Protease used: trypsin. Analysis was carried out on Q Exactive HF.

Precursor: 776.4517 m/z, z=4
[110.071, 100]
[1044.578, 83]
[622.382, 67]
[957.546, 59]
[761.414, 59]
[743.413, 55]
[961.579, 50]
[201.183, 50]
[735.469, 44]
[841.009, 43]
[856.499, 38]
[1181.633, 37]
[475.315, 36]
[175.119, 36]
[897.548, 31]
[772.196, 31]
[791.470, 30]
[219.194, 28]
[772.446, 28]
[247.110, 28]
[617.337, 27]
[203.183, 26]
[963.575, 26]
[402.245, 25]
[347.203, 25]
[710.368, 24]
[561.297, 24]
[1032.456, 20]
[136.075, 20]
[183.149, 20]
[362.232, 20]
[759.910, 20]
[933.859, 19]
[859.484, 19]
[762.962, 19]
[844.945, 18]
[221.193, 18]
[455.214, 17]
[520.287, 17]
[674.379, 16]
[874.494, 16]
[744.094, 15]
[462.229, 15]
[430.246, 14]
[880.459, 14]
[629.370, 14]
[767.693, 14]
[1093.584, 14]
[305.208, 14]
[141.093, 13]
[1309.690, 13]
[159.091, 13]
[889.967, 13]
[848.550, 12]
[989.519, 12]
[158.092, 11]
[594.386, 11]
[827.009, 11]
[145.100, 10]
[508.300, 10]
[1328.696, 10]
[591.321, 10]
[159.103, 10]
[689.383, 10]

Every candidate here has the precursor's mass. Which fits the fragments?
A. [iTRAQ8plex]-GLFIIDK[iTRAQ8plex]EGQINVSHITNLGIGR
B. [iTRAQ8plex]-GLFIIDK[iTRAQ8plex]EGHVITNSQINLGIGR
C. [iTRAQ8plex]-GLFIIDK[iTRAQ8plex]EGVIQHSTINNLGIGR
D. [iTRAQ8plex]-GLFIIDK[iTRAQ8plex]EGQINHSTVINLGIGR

[iTRAQ8plex]-GLFIIDK[iTRAQ8plex]EGVIQHSTINNLGIGR (C).

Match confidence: 0.99
Interpreted peaks: 110.07: immonium H, 158.09: y(1)-NH3, 175.12: y(1), 362.23: b(1), 402.25: y(4), 475.32: b(2), 591.32: y(11)++, 594.39: a(3), 622.38: b(3), 629.37: y(6), 735.47: b(4), 743.41: y(7), 762.96: b(8)++, 772.20: precursor-NH3++++, 772.45: precursor-NH3++++ isotope, 791.47: b(9)++, 841.01: b(10)++, 848.55: b(5), 856.50: y(8), 897.55: b(11)++, 957.55: y(9), 961.58: b(12)++, 963.58: b(6), 1044.58: y(10), 1181.63: y(11), 1309.69: y(12)
Probably mixed in: [iTRAQ8plex]-YK[iTRAQ8plex]DAM[Oxidation]WVSTAPIEDISLVDATR (4+, m/z 777.16): 347.20: y(3), 462.23: y(4), 561.30: y(5), 674.38: y(6), 761.41: y(7), 874.49: y(8), 989.52: y(9), 1328.70: y(12)